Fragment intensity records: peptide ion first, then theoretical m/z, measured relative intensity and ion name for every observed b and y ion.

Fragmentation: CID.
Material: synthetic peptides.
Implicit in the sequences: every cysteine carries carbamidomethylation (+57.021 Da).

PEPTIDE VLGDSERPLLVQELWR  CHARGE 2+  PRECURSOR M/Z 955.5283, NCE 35
mz[474.282]=8 [y3]
mz[603.325]=2 [y4]
mz[654.370]=1 [b12++]
mz[655.391]=27 [y10++]
mz[718.891]=2 [b13++]
mz[719.912]=3 [y11++]
mz[731.383]=5 [y5]
mz[757.384]=10 [b7]
mz[763.428]=100 [y12++]
mz[820.941]=4 [y13++]
mz[830.452]=6 [y6]
mz[849.452]=3 [y14++]
mz[868.473]=2 [b15++]
mz[905.994]=2 [y15++]
mz[943.536]=4 [y7]
mz[967.521]=2 [b9]
mz[1056.620]=2 [y8]
mz[1080.605]=4 [b10]
mz[1153.673]=38 [y9]
mz[1179.673]=5 [b11]
mz[1307.732]=3 [b12]
mz[1436.774]=11 [b13]
mz[1549.858]=5 [b14]
mz[1735.938]=5 [b15]

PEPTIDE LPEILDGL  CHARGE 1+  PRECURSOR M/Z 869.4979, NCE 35
mz[340.187]=41 [b3]
mz[417.234]=2 [y4]
mz[453.271]=43 [b4]
mz[530.318]=8 [y5]
mz[566.355]=30 [b5]
mz[659.361]=2 [y6]
mz[681.382]=100 [b6]
mz[738.403]=21 [b7]
mz[756.414]=15 [y7]

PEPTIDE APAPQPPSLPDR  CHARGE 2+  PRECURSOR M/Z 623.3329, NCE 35
mz[240.134]=4 [b3]
mz[342.687]=2 [y6++]
mz[387.199]=9 [y3]
mz[391.214]=31 [y7++]
mz[465.246]=18 [b5]
mz[500.283]=2 [y4]
mz[503.769]=72 [y9++]
mz[539.288]=31 [y10++]
mz[562.298]=1 [b6]
mz[587.315]=9 [y5]
mz[684.367]=8 [y6]
mz[746.383]=1 [b8]
mz[781.420]=100 [y7]
mz[859.467]=6 [b9]
mz[909.479]=4 [y8]
mz[1006.532]=20 [y9]
mz[1071.547]=7 [b11]
mz[1077.569]=8 [y10]

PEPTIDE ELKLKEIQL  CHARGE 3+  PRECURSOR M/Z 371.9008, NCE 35
mz[132.102]=100 [y1]
mz[242.660]=11 [b4++]
mz[243.134]=22 [b2]
mz[260.160]=6 [y2]
mz[306.708]=11 [b5++]
mz[427.771]=11 [b7++]
mz[491.800]=100 [b8++]
mz[492.826]=50 [y8++]
mz[612.408]=11 [b5]

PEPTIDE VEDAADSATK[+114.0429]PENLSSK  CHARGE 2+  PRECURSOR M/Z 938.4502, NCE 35
mz[321.177]=3 [y3]
mz[344.145]=2 [b3]
mz[415.182]=2 [b4]
mz[434.261]=2 [y4]
mz[486.219]=2 [b5]
mz[548.304]=5 [y5]
mz[601.246]=5 [b6]
mz[638.331]=1 [y11++]
mz[677.346]=1 [y6]
mz[688.278]=3 [b7]
mz[695.844]=1 [y12++]
mz[731.363]=2 [y13++]
mz[759.316]=7 [b8]
mz[766.881]=4 [y14++]
mz[774.399]=100 [y7]
mz[824.395]=10 [y15++]
mz[860.363]=4 [b9]
mz[888.916]=2 [y16++]
mz[1016.537]=17 [y8]
mz[1102.501]=33 [b10]
mz[1117.585]=22 [y9]
mz[1188.622]=10 [y10]
mz[1275.654]=14 [y11]
mz[1328.596]=2 [b12]
mz[1390.681]=9 [y12]
mz[1442.639]=1 [b13]
mz[1461.718]=4 [y13]
mz[1555.724]=3 [b14]
mz[1642.755]=1 [b15]